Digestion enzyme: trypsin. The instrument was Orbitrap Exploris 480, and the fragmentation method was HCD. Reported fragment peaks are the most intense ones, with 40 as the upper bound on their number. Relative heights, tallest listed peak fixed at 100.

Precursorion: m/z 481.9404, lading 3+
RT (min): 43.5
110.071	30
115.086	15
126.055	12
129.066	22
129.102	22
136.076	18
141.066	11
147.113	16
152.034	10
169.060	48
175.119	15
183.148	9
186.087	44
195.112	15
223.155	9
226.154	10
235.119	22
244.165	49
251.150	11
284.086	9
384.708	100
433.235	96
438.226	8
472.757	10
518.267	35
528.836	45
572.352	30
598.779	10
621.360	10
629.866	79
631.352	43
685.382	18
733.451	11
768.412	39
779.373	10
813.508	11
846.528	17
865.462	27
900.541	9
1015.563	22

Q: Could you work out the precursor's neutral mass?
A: 1442.799 Da, the result of (m/z minus 1.00728) times 3.

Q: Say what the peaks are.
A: 147.113 y1 | 244.165 y2 | 733.451 y6 | 846.528 y7 | 528.836 y9^2 | 572.352 y10^2 | 629.866 y11^2 | 186.087 b2 | 129.102 y1-H2O | 226.154 y2-H2O | 685.382 y12-NH3^2 | 169.060 b2-NH3 | 284.086 b3-NH3 | 110.071 immonium H

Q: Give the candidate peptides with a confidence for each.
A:
1. GQDSPILVRPHPK | 99%